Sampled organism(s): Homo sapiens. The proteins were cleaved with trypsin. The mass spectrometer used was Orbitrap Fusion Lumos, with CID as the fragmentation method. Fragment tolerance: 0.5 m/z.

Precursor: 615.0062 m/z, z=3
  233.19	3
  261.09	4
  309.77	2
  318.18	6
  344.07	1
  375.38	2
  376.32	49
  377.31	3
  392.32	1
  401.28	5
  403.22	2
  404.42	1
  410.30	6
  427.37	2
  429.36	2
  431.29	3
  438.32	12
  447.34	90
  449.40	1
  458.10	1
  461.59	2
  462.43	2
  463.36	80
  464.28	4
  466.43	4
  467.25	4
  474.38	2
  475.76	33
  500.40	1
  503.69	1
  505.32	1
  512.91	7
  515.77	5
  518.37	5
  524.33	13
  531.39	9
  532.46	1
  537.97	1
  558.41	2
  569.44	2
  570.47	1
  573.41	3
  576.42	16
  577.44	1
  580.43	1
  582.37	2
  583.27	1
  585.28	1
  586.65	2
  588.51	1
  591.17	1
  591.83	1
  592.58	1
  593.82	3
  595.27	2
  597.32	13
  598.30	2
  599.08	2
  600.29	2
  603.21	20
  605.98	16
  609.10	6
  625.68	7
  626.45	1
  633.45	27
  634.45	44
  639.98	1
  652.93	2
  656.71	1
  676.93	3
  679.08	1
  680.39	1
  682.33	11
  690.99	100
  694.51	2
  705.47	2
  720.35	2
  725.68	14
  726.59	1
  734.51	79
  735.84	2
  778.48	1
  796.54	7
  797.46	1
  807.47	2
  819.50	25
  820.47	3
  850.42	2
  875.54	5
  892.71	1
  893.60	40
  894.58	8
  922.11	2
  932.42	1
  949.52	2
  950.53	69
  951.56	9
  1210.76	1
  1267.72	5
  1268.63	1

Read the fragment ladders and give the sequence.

Precursor m/z = 615.0062, charge = 3+, neutral mass = 1841.997 Da.

y ladder (C-terminus first), start = water + proton (19.018):
y1 376.32: +357.30 = K(+229.16)
y2 463.36: +87.04 = S
y3 576.42: +113.06 = L/I
y4 633.45: +57.03 = G
y5 796.54: +163.09 = Y
y6 893.60: +97.06 = P
Interval from the last y ion to the full peptide (MH+): 949.40 = residues not identified by this step

b series (read from the N-terminus; start 1.007, a proton):
b(n) 531.39: +530.38 = a gap that may be D + W, after taking off the terminal +229.16 (this step gives no order)
b(n) 705.47: +174.08 = maybe S + S
b(n) 819.50: +114.03 = N
b(n) 950.53: +131.03 = M
b(n) 1267.72: +317.19 = a gap that may be M + W (this step gives no order)
Going from the last b ion to the whole peptide (MH+ minus water): 557.27 = residues not identified by this step

Partial sequence: [530.38][174.08]NMPYGLSK[TMT6plex]. I and L are not distinguished.

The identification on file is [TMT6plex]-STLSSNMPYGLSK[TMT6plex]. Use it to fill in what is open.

[TMT6plex]-STL weighs 530.327, for the gap of 530.38.
SS weighs 174.064, for the gap of 174.08.
Whole peptide: calculated 1841.996 Da, measured 1841.997.

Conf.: 0.99
Peak annotations: 376.32 y1, 377.31 y1+i, 410.30 b6^2, 438.32 y6-18^2, 447.34 y6^2, 463.36 y2, 464.28 y2+i, 475.76 b7^2, 512.91 y7^2, 524.33 b8^2, 531.39 b3, 532.46 b3+i, 576.42 y3, 577.44 y3+i, 605.98 b9^2, 633.45 y4, 634.45 b10^2, 682.33 b11-18^2 or b11-17^2, 690.99 b11^2, 705.47 b5, 725.68 b12-18^2, 734.51 b12^2, 796.54 y5, 797.46 y5+i, 819.50 b6, 820.47 b6+i, 875.54 y6-18, 893.60 y6, 894.58 y6+i, 950.53 b7, 951.56 b7+i, 1267.72 b10, 1268.63 b10+i